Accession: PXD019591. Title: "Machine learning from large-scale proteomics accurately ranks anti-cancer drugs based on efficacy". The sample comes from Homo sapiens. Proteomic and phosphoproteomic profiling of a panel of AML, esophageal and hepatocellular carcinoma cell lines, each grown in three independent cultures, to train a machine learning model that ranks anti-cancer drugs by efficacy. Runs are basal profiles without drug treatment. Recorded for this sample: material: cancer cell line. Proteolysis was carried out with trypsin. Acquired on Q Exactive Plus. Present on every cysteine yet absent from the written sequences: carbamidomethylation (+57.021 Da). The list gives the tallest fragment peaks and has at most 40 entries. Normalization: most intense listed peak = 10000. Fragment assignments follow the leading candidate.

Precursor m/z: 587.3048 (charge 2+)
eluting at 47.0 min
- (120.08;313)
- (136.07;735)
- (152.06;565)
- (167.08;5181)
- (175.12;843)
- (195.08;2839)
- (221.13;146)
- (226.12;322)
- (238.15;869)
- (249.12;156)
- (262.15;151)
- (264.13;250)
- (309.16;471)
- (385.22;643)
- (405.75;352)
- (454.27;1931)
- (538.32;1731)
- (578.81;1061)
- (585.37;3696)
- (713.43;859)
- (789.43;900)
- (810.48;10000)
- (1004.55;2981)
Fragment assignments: 175.12 -> y1, 226.12 -> int PQ, 262.15 -> y2, 405.75 -> y7++, 454.27 -> y8++, 538.32 -> precursor-H3PO4++, 585.37 -> y5, 713.43 -> y6, 810.48 -> y7
Top hit: VS[Phospho]PPQPILSR (0.99)
Chemical formula: C49H85N14O17P
Mass error: -0.4 ppm
Share of listed intensity explained: 54%
Cleavages seen: 6 of 9
Organism: Homo sapiens
Measured neutral mass: 1172.595 Da